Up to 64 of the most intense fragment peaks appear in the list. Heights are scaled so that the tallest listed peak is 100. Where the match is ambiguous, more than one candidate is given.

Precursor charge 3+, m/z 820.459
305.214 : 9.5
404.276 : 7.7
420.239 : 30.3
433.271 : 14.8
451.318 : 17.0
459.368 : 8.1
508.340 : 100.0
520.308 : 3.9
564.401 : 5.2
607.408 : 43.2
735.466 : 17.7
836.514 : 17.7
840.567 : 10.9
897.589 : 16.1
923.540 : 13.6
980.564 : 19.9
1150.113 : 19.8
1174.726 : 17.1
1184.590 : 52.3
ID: [TMTpro]-DERVNLLSFTGSTQVGK[TMTpro]
ID confidence: 99%
PTMs: a TMTpro tag on the N-terminus and a TMTpro tag on K17 | Formula: C95[13C]14H181N25[15N]4O34 | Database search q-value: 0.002 | Stretches of unproven order: E2-T10
Annotated peaks:
451.318: y1
508.340: y2
607.408: y3
735.466: y4
836.514: y5
923.540: y6
980.564: y7
420.239: b1
305.214: cleaved tag

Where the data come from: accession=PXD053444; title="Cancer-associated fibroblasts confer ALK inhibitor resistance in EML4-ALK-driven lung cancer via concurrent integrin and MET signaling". Taxon: Homo sapiens. Urea lysis, reduction/alkylation, Lys-C digestion, TMTpro 16-plex labelling, pooling, high-pH reversed-phase fractionation into 24 concatenated fractions; nanoLC C18 120-min gradient, Q Exactive HF-X, top-20 DDA. The sample: run type: fraction series; extract: whole proteome (no phospho-enrichment); tmt channels: vehicle (DMSO) or ALK inhibitor (AL1), monoculture or coculture with fibroblasts, 4 replicates each; fraction: 19.